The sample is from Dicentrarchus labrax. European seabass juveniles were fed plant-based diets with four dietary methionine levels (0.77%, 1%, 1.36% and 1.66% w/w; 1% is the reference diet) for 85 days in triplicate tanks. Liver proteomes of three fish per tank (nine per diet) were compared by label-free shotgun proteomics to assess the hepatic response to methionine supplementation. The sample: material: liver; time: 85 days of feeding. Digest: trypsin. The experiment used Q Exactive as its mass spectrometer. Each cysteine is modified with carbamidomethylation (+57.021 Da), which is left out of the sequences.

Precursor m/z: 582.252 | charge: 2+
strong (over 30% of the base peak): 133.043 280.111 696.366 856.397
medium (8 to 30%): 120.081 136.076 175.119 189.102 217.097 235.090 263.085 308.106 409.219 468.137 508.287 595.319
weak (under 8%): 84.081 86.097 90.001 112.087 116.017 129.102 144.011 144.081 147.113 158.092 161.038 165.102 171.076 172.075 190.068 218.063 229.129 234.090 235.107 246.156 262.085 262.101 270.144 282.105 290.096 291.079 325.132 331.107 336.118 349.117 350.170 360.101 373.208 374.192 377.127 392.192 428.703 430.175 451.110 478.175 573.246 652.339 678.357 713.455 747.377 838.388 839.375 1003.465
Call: CFCTSVYAR
Confidence in the match: 0.99
Mods: only the fixed ones | Formula: C49H74N14O15S2 | Calculated mass: 1162.4900 Da | From protein: Uricase (uox, A0A8C4IAE6) | Residues: 183-191 | Organism: Dicentrarchus labrax | Measured neutral mass: 1162.489 Da | Order not shown by the fragments: none
Explained peaks: 112.087 imm R-NH3; 120.081 imm F; 133.043 a1; 136.076 imm Y; 158.092 y1-NH3; 175.119 y1; 229.129 y2-NH3; 234.090 CT-CO internal; 235.107 YA internal; 246.156 y2; 262.085 CT internal; 280.111 a2; 290.096 b2-H2O; 308.106 b2; 331.107 CTS-H2O internal; 349.117 CTS internal; 350.170 SVY internal; 392.192 y3-NH3; 409.219 y3; 428.703 y7++; 468.137 b3; 508.287 y4; 573.246 prec-H2O++; 595.319 y5; 678.357 y6-H2O; 696.366 y6; 838.388 y7-H2O; 839.375 y7-NH3; 856.397 y7; 1003.465 y8